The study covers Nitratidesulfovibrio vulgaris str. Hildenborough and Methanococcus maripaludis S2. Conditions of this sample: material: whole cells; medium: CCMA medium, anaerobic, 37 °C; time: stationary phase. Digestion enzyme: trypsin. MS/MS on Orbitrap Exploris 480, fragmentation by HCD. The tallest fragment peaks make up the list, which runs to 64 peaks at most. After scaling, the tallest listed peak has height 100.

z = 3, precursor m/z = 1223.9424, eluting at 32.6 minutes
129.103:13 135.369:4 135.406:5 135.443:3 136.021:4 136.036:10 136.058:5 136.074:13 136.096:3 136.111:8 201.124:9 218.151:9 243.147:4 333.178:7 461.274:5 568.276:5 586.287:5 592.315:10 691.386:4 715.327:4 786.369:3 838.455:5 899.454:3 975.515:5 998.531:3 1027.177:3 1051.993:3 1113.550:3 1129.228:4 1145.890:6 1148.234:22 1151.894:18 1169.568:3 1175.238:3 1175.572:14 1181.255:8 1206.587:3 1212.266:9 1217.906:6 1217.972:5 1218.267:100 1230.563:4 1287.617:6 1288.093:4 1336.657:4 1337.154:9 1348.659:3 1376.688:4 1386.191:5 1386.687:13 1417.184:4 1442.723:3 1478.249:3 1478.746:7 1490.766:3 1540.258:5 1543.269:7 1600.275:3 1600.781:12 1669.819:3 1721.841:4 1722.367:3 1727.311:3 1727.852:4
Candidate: EVGGKDEAIVVISRDTSSGTYESWQHFVMKDAK, fairly confident
PTMs: none
Precursor error: +7.4 ppm
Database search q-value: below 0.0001
Protein's organism: Nitratidesulfovibrio vulgaris
Order taken from the database: E1-K5, V11-I12, S13-E22, S23-Q25, A32-K33
Explained peaks: 218.151 [y2]; 333.178 [y3]; 461.274 [y4]; 592.315 [y5]; 691.386 [y6]; 838.455 [y7]; 975.515 [y8]; 1376.688 [y11]; 1230.563 [y21++]; 1336.657 [y23++]; 1386.191 [y24++]; 1442.723 [y25++]; 1478.249 [y26++]; 1600.275 [y28++]; 586.287 [b6]; 715.327 [b7]; 786.369 [b8]; 899.454 [b9]; 998.531 [b10]; 129.103 [y1-H2O]; 568.276 [b6-H2O]; 201.124 [a2]; 1218.267 [precursor-NH3+++]; 243.147 [internal GGK]; 136.074 [Imm-Y]; 1337.154 [y23++ isotope]; 1386.687 [y24++ isotope]; 1478.746 [y26++ isotope]